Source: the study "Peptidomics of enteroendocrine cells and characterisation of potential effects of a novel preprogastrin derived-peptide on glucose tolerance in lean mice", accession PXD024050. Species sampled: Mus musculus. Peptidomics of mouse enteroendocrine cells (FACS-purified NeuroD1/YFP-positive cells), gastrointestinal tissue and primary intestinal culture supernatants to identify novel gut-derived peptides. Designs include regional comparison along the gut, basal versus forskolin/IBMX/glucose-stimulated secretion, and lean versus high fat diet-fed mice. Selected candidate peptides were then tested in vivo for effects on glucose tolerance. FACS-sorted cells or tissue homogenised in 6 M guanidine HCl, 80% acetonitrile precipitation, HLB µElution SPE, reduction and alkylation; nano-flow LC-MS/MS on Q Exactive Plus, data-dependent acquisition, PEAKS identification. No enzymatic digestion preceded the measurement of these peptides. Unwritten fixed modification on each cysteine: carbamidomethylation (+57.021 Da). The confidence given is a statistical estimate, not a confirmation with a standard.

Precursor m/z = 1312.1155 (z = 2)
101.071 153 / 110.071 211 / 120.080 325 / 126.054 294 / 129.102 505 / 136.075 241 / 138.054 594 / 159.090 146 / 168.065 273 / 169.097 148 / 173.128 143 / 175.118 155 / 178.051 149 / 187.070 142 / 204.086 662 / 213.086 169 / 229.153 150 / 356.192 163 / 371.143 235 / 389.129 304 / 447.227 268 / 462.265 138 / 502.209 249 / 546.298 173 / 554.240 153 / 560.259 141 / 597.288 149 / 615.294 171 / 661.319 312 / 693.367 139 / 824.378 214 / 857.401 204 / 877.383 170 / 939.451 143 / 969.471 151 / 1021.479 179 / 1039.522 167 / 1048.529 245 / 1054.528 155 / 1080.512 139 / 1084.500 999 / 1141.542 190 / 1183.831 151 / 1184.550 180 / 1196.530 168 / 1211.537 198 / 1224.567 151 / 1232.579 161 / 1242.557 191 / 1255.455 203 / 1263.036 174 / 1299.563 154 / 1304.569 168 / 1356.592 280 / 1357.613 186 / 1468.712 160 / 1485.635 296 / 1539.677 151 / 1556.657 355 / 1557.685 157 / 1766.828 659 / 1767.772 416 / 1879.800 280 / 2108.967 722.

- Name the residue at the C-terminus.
  Residue: alanine (A).

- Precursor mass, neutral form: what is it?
  Using (m/z − 1.00728) × 2, the mass is 2622.216 Da.

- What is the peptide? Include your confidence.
  ADSDILQNPLAENGTPYYDVSRNA - confident

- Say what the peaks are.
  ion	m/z
imm Q	101.071
imm Y	136.075
b2	187.070
int(LQN)	356.192
b4	389.129
y4	447.227
b5	502.209
y5	546.298
b6-H2O	597.288
b6	615.294
y6	661.319
y7	824.378
b8	857.401
y9	1084.500
y11-H2O	1224.567
y11	1242.557
y12	1356.592
y13	1485.635
y14-NH3	1539.677
y14	1556.657
y16	1766.828

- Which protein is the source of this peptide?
  VIP peptides (Vip, P32648), residues 56 to 79.

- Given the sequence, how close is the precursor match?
  Calculation gives m/z 1312.1172, hence an error of -1.3 ppm.

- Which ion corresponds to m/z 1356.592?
  m/z 1356.592 is due to y12, that is, the last 12 residues (NGTPYYDVSRNA), charge 1+.